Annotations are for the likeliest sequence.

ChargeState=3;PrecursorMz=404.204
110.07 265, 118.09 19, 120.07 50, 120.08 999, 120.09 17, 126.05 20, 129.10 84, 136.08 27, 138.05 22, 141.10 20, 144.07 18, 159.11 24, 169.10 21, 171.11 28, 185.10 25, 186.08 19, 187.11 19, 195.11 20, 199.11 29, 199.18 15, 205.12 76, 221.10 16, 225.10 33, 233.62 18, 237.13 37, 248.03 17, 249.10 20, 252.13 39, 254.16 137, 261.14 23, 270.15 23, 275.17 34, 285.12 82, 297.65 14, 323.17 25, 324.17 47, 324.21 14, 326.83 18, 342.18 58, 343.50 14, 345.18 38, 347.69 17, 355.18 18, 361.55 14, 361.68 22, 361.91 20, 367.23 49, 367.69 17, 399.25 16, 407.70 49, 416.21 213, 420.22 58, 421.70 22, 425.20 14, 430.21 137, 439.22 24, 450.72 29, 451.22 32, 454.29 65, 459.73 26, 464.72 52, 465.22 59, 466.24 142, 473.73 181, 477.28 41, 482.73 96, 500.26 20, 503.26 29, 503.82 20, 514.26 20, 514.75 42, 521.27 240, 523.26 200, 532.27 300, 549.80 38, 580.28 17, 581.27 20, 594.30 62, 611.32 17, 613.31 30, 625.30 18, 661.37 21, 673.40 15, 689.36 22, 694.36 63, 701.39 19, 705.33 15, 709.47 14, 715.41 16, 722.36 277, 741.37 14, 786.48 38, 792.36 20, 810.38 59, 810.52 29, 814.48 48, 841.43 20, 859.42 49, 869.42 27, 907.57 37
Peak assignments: 120.08 = F immonium | 532.27 = y9++ | 722.36 = int(PRPDQQ) | 110.07 = H immonium | 523.26 = y9-H2O++ | 466.24 = int(PRPD) | 205.12 = y2 | 594.30 = int(PRPDQ) | 810.38 = y7 | 342.18 = y3 | 324.17 = y3-H2O | 613.31 = b5 | 869.42 = b7 | 841.43 = a7 | 581.27 = y5-NH3 | 792.36 = y7-H2O | 187.11 = y2-H2O | 118.09 = y1 | 355.18 = y9+++ | 580.28 = y5-H2O | 741.37 = b6
What it could be: {"FPRPDQQHSV": "very strong"}
Chemical formula: C53H79N17O16; Theoretical neutral mass: 1209.5891 Da; Matched intensity: 46%

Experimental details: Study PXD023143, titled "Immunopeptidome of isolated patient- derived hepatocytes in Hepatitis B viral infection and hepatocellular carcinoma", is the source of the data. The sample analysed here came from Homo sapiens. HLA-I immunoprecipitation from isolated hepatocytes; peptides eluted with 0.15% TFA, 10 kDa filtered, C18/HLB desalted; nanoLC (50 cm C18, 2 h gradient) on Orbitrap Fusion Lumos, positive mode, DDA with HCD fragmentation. Recorded for this sample: extract: HLA-I bound peptides (immunoprecipitation). These are peptides measured without any protease digest. Data were collected with HCD fragmentation on Orbitrap Fusion Lumos.